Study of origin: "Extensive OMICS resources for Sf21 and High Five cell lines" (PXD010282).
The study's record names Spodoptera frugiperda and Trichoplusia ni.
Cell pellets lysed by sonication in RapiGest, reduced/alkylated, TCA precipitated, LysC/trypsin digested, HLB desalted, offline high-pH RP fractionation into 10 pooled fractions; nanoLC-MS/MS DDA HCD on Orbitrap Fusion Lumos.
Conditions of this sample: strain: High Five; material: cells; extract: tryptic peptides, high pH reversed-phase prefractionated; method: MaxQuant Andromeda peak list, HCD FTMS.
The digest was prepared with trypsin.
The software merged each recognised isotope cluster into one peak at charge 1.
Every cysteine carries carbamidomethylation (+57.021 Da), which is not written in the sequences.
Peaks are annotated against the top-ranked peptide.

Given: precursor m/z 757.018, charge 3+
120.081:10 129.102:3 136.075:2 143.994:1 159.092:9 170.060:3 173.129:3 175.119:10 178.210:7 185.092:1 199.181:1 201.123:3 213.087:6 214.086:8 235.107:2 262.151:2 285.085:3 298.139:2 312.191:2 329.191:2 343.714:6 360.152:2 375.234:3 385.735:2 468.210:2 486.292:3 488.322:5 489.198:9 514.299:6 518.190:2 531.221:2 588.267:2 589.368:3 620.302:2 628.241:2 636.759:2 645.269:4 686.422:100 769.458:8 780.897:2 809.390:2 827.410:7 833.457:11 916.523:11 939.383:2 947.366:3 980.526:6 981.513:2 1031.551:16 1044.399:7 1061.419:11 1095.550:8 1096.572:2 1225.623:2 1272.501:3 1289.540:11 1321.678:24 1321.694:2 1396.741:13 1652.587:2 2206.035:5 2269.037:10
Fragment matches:
120.081  immonium F
159.092  immonium W
173.129  internal-LS-CO
175.119  y_1+
201.123  internal-LS
262.151  y_2+
312.191  internal-PTI
343.714  y_6++
375.234  y_3+
488.322  y_4+
518.190  b_4+
589.368  y_5+
636.759  b_11-NH3++
645.269  b_11++
686.422  y_6+
769.458  y_7-CH4SO+
833.457  y_7+
916.523  y_8-CH4SO+
980.526  y_8+
1031.551  y_9-CH4SO+
1044.399  b_9-NH3+
1061.419  b_9+
1095.550  y_9+
1272.501  b_11-NH3+
1289.540  b_11+
2269.037  precursor+
Possible peptides:
1) WDDTKADDNIDFM(ox)PTILSR: 0.99
PTMs: oxidation on M13 | Calculated mass: 2268.0369 Da | Bond coverage: 11 of 18 | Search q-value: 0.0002 | Order taken from the database: W1-T4, K5-N9